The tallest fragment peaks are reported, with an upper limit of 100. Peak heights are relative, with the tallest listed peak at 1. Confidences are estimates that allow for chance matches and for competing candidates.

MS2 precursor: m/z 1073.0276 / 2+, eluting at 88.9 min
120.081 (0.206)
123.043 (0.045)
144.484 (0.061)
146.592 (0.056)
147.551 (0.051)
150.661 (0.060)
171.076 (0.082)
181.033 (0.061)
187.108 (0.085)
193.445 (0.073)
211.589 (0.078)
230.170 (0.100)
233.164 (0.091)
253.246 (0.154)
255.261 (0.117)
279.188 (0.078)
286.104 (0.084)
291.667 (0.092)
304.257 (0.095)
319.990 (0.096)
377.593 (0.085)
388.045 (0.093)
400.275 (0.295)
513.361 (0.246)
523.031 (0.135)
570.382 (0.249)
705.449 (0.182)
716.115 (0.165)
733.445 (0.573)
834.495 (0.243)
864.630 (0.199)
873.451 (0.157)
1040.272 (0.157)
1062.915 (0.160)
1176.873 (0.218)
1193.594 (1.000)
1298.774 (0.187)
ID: [+229.1629]-GILGYTEDDVVSTDFIGD
P(correct): 85%
Molecular formula: C92[13C]4H146N19[15N]O35; Theoretical neutral mass: 2144.0364 Da; Share of listed intensity explained: 52%; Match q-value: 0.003; Neutral mass: 2144.041 Da; Residues whose order the peaks leave open: G1-I2, E7-D9, V10-D18
Peak annotations:
120.081,imm(F)
187.108,int(VS)
230.170,whole tag
400.275,b2
513.361,b3
570.382,b4
705.449,a5
733.445,b5
834.495,b6
1193.594,b9

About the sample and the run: Sample origin: Lathyrus oleraceus subsp. oleraceus. Experimental condition: material: seed protein isolate. Digestion of the proteins employed trypsin. Acquisition instrument: Q Exactive.